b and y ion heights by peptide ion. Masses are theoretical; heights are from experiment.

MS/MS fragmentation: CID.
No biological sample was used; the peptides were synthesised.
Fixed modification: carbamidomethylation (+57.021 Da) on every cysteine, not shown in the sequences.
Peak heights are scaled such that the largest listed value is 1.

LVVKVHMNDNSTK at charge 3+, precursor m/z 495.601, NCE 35
213.160 = 0.06 (b2)
405.177 = 0.03 (y7²⁺)
449.235 = 0.03 (y4)
473.706 = 0.02 (y8²⁺)
518.784 = 0.03 (b9²⁺)
523.240 = 0.05 (y9²⁺)
564.262 = 0.01 (y5)
587.288 = 0.08 (y10²⁺)
636.822 = 1.00 (y11²⁺)
669.845 = 0.02 (b12²⁺)
676.450 = 0.04 (b6)
678.305 = 0.06 (y6)
686.356 = 0.11 (y12²⁺)
809.346 = 0.02 (y7)
946.405 = 0.01 (y8)

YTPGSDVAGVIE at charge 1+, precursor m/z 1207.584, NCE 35
587.340 = 0.03 (y6)
702.367 = 0.06 (y7)
720.320 = 0.04 (b7)
791.357 = 0.06 (b8)
846.420 = 0.02 (y9)
848.378 = 0.04 (b9)
943.473 = 1.00 (y10)
947.447 = 0.55 (b10)
1044.521 = 0.02 (y11)
1060.531 = 0.53 (b11)

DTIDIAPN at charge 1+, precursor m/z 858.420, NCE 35
301.151 = 0.06 (y3)
330.166 = 0.01 (b3)
445.193 = 0.03 (b4)
529.262 = 0.02 (y5)
558.277 = 0.08 (b5)
629.314 = 1.00 (b6)
642.346 = 0.03 (y6)
726.367 = 0.20 (b7)
743.393 = 0.12 (y7)

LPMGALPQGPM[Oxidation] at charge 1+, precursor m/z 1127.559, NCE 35
320.127 = 0.02 (y3)
448.186 = 0.02 (y4)
470.243 = 0.03 (b5)
545.239 = 1.00 (y5)
583.327 = 0.08 (b6)
658.323 = 0.12 (y6)
680.380 = 0.02 (b7)
786.381 = 0.04 (y8)
808.439 = 0.20 (b8)
865.460 = 0.26 (b9)
917.422 = 0.07 (y9)
962.513 = 0.06 (b10)
1014.475 = 0.07 (y10)

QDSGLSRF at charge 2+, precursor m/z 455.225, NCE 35
166.086 = 0.39 (y1)
244.093 = 0.13 (b2)
261.655 = 0.03 (y4²⁺)
290.166 = 0.04 (y5²⁺)
322.187 = 0.14 (y2)
331.125 = 0.02 (b3)
333.682 = 0.21 (y6²⁺)
372.685 = 0.37 (b7²⁺)
388.146 = 0.04 (b4)
391.196 = 0.06 (y7²⁺)
409.219 = 1.00 (y3)
501.230 = 0.03 (b5)
522.303 = 0.07 (y4)
579.325 = 0.17 (y5)
588.262 = 0.02 (b6)
666.357 = 0.24 (y6)
744.363 = 0.23 (b7)
781.384 = 0.06 (y7)